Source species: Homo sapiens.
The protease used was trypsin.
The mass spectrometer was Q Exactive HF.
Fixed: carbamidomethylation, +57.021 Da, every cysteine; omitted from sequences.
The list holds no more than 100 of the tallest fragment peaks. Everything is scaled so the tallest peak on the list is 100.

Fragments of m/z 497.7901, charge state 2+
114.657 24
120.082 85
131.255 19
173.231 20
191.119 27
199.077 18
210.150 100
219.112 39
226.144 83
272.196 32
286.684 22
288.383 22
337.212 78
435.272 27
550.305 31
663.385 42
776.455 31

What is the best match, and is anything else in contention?
#1 AFILDLFR | confident, 99%

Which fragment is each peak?
120.082 [imm(F)]; 191.119 [a2]; 219.112 [b2]; 435.272 [y3]; 550.305 [y4]; 663.385 [y5]; 776.455 [y6]

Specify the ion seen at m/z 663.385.
The ion at m/z 663.385 is y5, corresponding to the last 5 residues (LDLFR), charge 1+.

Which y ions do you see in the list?
y3, y4, y5 and y6.